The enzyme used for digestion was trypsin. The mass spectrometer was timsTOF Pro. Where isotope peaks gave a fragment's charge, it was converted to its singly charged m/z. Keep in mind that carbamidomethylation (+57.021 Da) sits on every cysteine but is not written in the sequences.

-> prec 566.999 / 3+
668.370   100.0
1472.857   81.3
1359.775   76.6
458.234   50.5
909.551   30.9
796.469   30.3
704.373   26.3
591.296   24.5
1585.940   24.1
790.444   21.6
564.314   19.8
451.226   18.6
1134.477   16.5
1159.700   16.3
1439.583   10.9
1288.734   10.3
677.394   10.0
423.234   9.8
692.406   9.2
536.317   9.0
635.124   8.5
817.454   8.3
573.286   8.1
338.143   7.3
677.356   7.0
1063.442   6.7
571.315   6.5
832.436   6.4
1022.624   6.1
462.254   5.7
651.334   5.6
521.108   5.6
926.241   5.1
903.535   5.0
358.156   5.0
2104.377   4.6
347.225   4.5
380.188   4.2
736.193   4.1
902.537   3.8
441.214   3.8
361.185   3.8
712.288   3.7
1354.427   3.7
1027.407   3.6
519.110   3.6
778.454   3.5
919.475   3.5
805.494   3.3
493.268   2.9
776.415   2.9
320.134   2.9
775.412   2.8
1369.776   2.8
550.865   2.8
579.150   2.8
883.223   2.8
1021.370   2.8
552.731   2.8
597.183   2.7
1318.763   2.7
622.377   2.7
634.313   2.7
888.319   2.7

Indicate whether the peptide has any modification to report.
Reportable modification: yes; acetylation on the N-terminus.

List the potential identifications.
- (ac)-ALLAEHLLKPLPADR (almost certain)

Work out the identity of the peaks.
361.19 y3
458.23 y4
571.32 y5
668.37 y6
796.47 y7
909.55 y8
1022.62 y9
1159.70 y10
1288.73 y11
1359.78 y12
1472.86 y13
1585.94 y14
677.36 b6
790.44 b7
903.54 b8
441.21 y4-NH3
651.33 y6-NH3
778.45 y7-H2O
320.13 internal-AEH-H2O
338.14 internal-AEH
451.23 internal-LAEH

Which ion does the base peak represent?
At m/z 668.370 the ion is y6, which denotes the last 6 residues (PLPADR), charge 1+.

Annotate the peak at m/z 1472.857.
m/z 1472.857 corresponds to y13, i.e. the last 13 residues (LAEHLLKPLPADR), charge 1+.

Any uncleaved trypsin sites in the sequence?
Zero.